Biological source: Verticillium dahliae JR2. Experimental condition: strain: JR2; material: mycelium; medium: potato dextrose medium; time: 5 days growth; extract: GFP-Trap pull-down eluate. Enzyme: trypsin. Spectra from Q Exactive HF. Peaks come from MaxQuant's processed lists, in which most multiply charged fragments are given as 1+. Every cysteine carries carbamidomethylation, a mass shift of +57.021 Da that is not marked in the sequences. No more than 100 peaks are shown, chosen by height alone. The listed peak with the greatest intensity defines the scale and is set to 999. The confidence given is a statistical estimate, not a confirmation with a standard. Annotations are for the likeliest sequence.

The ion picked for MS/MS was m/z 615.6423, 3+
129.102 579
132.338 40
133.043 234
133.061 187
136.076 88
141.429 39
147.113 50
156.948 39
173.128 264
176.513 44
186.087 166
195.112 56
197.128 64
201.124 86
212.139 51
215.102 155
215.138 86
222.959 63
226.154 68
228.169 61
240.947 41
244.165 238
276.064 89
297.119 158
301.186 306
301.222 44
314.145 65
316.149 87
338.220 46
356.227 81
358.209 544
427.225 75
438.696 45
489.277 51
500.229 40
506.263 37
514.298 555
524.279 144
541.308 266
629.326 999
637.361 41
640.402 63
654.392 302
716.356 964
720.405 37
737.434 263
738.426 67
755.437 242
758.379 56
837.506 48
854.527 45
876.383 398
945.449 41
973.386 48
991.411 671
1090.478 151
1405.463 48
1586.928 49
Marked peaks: 147.113 (y1 +K), 244.165 (y2 +P), 301.186 (y3 +G), 358.209 (y4 +G), 514.298 (y6 +GV), 629.326 (y7 +N[Deamidated]), 716.356 (y8 +S), 876.383 (y9 +C), 438.696 (y9(2+)), 991.411 (y10 +D), 1090.478 (y11 +V), 228.169 (b2 +KV), 356.227 (b3 +Q), 541.308 (b5 +GQ), 654.392 (b6 +L), 755.437 (b7 +T), 129.102 (y1-H2O), 226.154 (y2-H2O), 338.220 (b3-H2O), 524.279 (b5-NH3), 637.361 (b6-NH3), 737.434 (b7-H2O), 173.128 (TV-CO internal), 186.087 (QG internal), 197.128 (LT-H2O internal), 201.124 (TV internal), 215.102 (VD internal), 215.138 (LT internal), 276.064 (DC internal), 314.145 (QGQ internal), 316.149 (TVD internal), 427.225 (QGQL internal), 133.043 (imm C(cam))
Call: KVQGQLTVDCSN[Deamidated]GVGGPK
Posterior probability: 0.99
Close rivals: -
Modifications: deamidation on N12
Elemental formula: C76H129N23O28S
Monoisotopic mass: 1843.9098 Da
Error: -2.6 ppm
Explained intensity: 85%
Backbone bonds with an ion: 14 of 17
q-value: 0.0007
Order not fixed by the main ion series: K1-V2, G4-Q5, G13-V14